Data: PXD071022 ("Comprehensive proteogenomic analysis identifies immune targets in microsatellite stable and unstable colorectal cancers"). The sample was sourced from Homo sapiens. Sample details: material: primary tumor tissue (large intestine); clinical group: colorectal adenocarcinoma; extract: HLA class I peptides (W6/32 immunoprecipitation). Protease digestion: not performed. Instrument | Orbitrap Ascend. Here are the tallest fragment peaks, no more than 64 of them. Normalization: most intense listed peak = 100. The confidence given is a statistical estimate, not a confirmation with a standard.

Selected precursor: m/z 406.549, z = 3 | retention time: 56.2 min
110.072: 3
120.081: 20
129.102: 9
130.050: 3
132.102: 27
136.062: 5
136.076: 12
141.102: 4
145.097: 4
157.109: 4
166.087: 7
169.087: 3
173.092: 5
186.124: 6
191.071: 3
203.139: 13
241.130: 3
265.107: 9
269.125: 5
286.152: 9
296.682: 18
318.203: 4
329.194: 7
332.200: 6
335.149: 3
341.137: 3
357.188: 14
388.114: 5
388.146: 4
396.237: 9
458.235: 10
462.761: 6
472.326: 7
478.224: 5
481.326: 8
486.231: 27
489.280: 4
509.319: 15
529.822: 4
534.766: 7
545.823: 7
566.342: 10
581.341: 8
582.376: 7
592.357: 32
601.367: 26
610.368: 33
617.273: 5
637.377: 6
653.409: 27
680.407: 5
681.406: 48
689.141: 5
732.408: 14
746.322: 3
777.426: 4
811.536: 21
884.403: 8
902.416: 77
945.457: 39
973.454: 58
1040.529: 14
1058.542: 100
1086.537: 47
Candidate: REAEMERALL (confidence 0.99)
Chemical formula: C50H88N16O17S
Calculated monoisotopic mass: 1216.6234 Da
Bond coverage: 8 of 9
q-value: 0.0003
Protein match: Pleckstrin homology-like domain family B member 1 (PHLDB1, Q86UU1)
Organism: Homo sapiens
Order taken from the database: R1-E2
Fragment ions:
ion	m/z
a9	1058.542
b7	902.416
b8	973.454
b9	1086.537
a8	945.457
b4	486.231
y1	132.102
y5	601.367
b3	357.188
y6	732.408
y8-NH3++	458.235
b2	286.152
b7-H2O	884.403
a3	329.194
b9-H2O++	534.766
y4	472.326
b8-H2O++	478.224
b5	617.273
b2-NH3	269.125
b6	746.322
Apparently also in the isolation window: RPAALTAL (2+), giving y2 203.139, b4 396.237, b5 509.319, b6 610.368, b7 681.406